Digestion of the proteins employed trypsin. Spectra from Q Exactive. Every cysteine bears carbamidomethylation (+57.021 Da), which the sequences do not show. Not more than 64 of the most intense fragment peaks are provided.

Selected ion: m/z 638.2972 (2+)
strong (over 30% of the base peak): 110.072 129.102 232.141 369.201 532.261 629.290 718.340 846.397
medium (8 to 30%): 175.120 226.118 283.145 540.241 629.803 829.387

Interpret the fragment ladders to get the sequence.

Since the precursor at m/z 638.2972 has charge 2+, its neutral mass is 1274.580 Da.

From the C-terminus, the y series, with water plus one proton (19.018) as its origin:
y1 175.120: +156.102 = R
y2 232.141: +57.021 = G
y3 369.201: +137.060 = H
y4 532.261: +163.060 = Y
y5 718.340: +186.079 = W
y6 846.397: +128.057 = Q
MH+ minus the last y ion: 429.19 = an unassigned stretch

These singly charged ions give only part of the sequence: {429.19}QWYHGR.

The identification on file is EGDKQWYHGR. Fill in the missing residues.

429.19 = EGDK (calculated 429.186)
The peptide's calculated mass is 1274.579 Da.

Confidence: firm, 99%
Interpreted peaks:
H immonium 110.07
y1 175.12
y2 232.14
y3 369.20
y4 532.26
b5-H2O 540.24
precursor-H2O 2+ 629.29
y5 718.34
y6-NH3 829.39
y6 846.40